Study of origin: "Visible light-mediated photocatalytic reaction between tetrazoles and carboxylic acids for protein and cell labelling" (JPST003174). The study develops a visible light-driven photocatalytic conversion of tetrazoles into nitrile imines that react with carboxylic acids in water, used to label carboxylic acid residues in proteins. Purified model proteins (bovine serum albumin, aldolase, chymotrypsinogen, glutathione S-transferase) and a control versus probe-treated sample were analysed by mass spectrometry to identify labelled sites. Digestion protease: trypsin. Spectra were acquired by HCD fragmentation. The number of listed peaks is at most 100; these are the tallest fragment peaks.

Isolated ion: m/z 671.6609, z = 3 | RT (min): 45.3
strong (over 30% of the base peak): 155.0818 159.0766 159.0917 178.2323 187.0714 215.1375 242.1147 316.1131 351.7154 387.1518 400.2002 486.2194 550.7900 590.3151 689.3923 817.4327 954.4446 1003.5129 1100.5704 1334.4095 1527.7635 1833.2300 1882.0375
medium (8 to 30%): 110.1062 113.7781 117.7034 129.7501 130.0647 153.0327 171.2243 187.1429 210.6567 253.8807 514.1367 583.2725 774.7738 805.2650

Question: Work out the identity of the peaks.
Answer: 155.0818: internal PG; 159.0766: a2+; 159.0917: Imm-W; 187.0714: b2+; 242.1147: internal PGS; 316.1131: b3+; 387.1518: b4+; 486.2194: b5+; 550.7900: y9++; 583.2725: b6+; 590.3151: y5+; 689.3923: y6+; 817.4327: y7+; 1003.5129: y8+; 1100.5704: y9+; 1527.7635: y13+

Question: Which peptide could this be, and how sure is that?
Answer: GEEAVPGSWPWQVSLQDK - 99%

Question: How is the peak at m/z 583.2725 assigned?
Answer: The peak at m/z 583.2725 is assigned to b6+, which represents the first 6 residues (GEEAVP), charge 1+.

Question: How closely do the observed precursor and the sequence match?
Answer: The computed m/z is 671.6619; the error is therefore -1.5 ppm.

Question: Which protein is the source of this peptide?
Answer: Chymotrypsinogen A (P00766, Bos taurus), residues 19 to 36; it is shared, with other genes numbering 1.